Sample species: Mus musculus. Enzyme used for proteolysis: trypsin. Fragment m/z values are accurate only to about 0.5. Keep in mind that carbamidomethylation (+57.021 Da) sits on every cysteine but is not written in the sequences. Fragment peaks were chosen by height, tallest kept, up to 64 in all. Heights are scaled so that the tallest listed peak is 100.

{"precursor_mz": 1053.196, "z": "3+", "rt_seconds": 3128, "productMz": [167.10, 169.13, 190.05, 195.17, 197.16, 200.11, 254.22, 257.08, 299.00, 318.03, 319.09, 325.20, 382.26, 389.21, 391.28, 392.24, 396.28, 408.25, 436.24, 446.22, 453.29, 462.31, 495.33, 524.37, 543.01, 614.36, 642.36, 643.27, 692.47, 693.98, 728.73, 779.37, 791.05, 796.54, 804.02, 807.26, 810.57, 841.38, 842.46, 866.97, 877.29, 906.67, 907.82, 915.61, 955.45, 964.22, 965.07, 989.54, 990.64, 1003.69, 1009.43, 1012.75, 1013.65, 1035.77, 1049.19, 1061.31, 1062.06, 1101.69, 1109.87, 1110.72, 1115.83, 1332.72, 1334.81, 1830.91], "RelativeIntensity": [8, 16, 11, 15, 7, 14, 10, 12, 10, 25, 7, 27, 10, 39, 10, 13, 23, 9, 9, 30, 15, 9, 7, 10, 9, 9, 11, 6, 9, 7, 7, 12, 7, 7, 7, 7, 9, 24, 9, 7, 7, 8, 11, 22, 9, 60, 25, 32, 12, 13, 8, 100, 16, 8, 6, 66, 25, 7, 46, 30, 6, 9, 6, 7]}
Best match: [+42.0106]-M[+15.9949]QAGPVQAVPPPPPVATESKQPIEEEASSK (99%)
Modifications: acetylation on the N-terminus and oxidation on M1; Calculated monoisotopic mass: 3156.5649 Da; Order not shown by the fragments: P5-V6, Q7-A8, V15-E18, S19-Q21, P22-I23, A27-K30
Ion assignments: 190.05 b1, 195.17 b3++, 318.03 b2, 389.21 b3, 392.24 y4, 446.22 b4, 495.33 y9++, 614.36 a6, 642.36 b6, 779.37 y7, 841.38 b8, 842.46 b8 isotope, 866.97 y16++, 906.67 y17-H2O++, 915.61 y17++, 964.22 y18++, 989.54 y9, 990.64 y9 isotope, 1003.69 y19-H2O++, 1012.75 y19++, 1061.31 y20++, 1109.87 y21++, 1332.72 y12